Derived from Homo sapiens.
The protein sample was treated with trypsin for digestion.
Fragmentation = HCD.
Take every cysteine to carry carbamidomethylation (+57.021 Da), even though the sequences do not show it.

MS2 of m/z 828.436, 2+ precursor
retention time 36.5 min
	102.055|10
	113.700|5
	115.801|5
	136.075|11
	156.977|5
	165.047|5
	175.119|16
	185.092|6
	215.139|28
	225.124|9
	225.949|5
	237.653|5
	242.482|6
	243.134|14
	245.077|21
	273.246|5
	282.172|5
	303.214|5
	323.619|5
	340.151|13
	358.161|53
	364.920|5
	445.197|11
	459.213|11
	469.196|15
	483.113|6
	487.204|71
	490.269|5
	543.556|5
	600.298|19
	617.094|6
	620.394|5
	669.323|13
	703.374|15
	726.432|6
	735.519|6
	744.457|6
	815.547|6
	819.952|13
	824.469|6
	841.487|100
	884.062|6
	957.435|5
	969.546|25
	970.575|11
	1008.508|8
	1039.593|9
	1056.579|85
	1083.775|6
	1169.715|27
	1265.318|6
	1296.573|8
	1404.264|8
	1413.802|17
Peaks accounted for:
m/z 175.119: y1
m/z 303.214: y2
m/z 841.487: y7
m/z 969.546: y8
m/z 1056.579: y9
m/z 243.134: b2
m/z 358.161: b3
m/z 487.204: b4
m/z 726.432: y6-H2O
m/z 824.469: y7-NH3
m/z 225.124: b2-H2O
m/z 340.151: b3-H2O
m/z 469.196: b4-H2O
m/z 102.055: a1
m/z 215.139: a2
m/z 245.077: DE internal
Best match: [+42.0106]-SLDEISQPAQELKR
Posterior probability: 99%
Modifications: acetylation on the N-terminus
Monoisotopic mass: 1654.8526 Da
Cleavages seen: 8 of 13
Protein match: Collagen alpha-3(VI) chain (COL6A3, P12111)
Taxon: Homo sapiens